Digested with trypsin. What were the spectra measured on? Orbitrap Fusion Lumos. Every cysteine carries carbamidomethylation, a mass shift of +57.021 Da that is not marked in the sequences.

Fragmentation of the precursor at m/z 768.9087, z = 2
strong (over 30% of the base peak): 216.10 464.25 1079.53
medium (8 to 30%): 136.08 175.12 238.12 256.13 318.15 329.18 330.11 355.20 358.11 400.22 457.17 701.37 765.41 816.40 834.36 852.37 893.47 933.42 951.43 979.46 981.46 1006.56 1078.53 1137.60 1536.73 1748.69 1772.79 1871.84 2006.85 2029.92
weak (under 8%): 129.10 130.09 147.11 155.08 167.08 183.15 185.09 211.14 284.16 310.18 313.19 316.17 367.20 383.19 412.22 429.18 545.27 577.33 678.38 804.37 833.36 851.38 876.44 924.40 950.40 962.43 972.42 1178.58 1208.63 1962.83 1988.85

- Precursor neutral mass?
  By the relation M = (m/z − 1.00728) × 2, M is 1535.803 Da.

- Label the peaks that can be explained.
  y4 at 464.25; b2 at 216.10; b3 at 329.18; y9 at 1006.56; y7 at 765.41; y10 at 1137.60; b4 at 400.22; int PGY at 318.15; immonium Y at 136.08; y8 at 893.47; y2 at 310.18; y1 at 147.11; y5 at 577.33; y3 at 367.20; y1-18 at 129.10; y11 at 1208.63; y6 at 678.38; b4-17 at 383.19; y8-17 at 876.44; int LAM at 316.17; y1-17 at 130.09

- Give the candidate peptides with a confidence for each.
  TNLAMLQSTLPGYK
Probability: 99%

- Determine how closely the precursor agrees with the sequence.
  The calculated m/z equals 768.9082; accordingly, the error equals +0.7 ppm.

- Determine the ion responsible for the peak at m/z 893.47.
  mz=893.47; ion=y8; description=the last 8 residues (QSTLPGYK), charge 1+